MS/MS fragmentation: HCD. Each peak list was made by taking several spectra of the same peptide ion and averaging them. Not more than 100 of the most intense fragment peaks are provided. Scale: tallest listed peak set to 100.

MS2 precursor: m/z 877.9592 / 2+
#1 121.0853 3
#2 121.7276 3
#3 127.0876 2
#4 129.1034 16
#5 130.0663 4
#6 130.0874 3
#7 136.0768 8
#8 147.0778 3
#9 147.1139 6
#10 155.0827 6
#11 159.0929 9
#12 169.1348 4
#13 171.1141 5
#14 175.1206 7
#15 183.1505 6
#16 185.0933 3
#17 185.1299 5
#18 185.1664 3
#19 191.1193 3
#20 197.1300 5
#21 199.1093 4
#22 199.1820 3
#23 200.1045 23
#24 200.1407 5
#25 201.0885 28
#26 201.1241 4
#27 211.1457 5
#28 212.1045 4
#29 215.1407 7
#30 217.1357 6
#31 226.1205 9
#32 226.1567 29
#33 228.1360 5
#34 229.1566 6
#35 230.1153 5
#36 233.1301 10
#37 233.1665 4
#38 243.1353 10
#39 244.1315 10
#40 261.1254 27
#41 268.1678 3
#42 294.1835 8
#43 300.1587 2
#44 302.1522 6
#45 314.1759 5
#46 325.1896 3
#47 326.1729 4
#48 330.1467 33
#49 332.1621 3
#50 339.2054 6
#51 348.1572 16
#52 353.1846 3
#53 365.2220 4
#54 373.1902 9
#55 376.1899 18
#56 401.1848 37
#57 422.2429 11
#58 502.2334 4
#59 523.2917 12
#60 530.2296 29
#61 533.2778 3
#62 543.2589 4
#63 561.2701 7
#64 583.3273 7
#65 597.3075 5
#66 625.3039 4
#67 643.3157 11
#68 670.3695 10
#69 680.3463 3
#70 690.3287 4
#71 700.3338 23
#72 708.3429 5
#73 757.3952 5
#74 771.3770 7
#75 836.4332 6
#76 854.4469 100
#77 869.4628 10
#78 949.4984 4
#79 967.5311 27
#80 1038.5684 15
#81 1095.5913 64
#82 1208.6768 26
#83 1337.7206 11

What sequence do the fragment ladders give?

At charge 2+, a precursor m/z of 877.9592 gives a neutral mass of 1753.904 Da.

y series | from C-terminus | start H2O + H+ (19.018):
y1 147.1139: +128.0961 = K
y2 294.1835: +147.0696 = F
y3 365.2220: +71.0385 = A
y4 422.2429: +57.0209 = G
y5 523.2917: +101.0488 = T
y7 757.3952: +234.1035 = a gap that could be A + Y, or F + S, or H + P
y8 854.4469: +97.0517 = P
y9 967.5311: +113.0842 = L/I
y10 1038.5684: +71.0373 = A
y11 1095.5913: +57.0229 = G
y12 1208.6768: +113.0855 = L/I
y13 1337.7206: +129.0438 = E
Last y ion to whole peptide (MH+): 417.19 = a gap of unknown composition

These singly charged ions give only part of the sequence: [gap 417.19]ELGALP[gap 234.1035]TGAFK. I and L are not distinguished.

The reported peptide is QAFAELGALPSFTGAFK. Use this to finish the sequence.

- QAFA: calculated 417.201, observed 417.19
- SF: calculated 234.100, observed 234.1035
The whole peptide comes to 1753.904 Da, against 1753.904 measured.

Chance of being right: 0.99
Ions assigned:
y(1): 147.1139
y(2): 294.1835
y(3): 365.2220
y(4): 422.2429
y(5): 523.2917
y(7): 757.3952
y(8): 854.4469
y(9): 967.5311
y(10): 1038.5684
y(11): 1095.5913
y(12): 1208.6768
y(13): 1337.7206
b(2): 200.1045
y(1)-H2O: 129.1034
y(1)-NH3: 130.0874
y(8)-H2O: 836.4332
b(3)-NH3: 330.1467
b(4)-NH3: 401.1848
b(5)-NH3: 530.2296
b(6)-NH3: 643.3157
b(7)-NH3: 700.3338
b(8)-NH3: 771.3770
int. LG: 171.1141
int. LP-CO: 183.1505
int. PS: 185.0933
int. AL: 185.1299
int. AE: 201.0885
int. LP: 211.1457
int. TGA-H2O: 212.1045
int. EL-CO: 215.1407
int. TGA: 230.1153
int. EL: 243.1353
int. ELG: 300.1587
int. AEL: 314.1759
int. PSF: 332.1621
int. GALP: 339.2054
int. FAE: 348.1572
int. PSFTGA: 561.2701